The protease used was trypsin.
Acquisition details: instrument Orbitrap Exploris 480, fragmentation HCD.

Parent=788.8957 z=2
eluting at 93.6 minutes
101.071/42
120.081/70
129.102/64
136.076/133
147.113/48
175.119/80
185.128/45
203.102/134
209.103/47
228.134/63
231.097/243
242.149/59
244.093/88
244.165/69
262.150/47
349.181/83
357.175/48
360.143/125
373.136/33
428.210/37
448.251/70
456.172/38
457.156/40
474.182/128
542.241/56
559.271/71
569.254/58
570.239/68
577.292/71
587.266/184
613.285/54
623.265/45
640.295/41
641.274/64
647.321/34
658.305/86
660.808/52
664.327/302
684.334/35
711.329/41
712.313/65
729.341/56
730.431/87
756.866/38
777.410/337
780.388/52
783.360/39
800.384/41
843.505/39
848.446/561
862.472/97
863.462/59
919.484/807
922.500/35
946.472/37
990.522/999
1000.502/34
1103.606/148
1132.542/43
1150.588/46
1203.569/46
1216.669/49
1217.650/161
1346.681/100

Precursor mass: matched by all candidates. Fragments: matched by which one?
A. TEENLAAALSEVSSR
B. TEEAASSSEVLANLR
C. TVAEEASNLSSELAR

TEENLAAALSEVSSR (A).

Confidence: very high, 99%
Peak annotations:
ion	m/z
y1	175.119
internal-LA	185.128
a2	203.102
internal-NL	228.134
b2	231.097
internal-EN	244.093
y2	262.150
y3	349.181
internal-ENL	357.175
b3	360.143
internal-EEN	373.136
y4	448.251
b4-H2O	456.172
b4-NH3	457.156
b4	474.182
a5	559.271
b5-H2O	569.254
b5-NH3	570.239
y5	577.292
b5	587.266
b6-H2O	640.295
b6-NH3	641.274
b6	658.305
y6	664.327
b7-H2O	711.329
b7-NH3	712.313
b7	729.341
y7	777.410
parent-NH3++	780.388
b8-NH3	783.360
b8	800.384
y8	848.446
y9	919.484
y10	990.522
b10	1000.502
y11	1103.606
y12	1217.650
y13	1346.681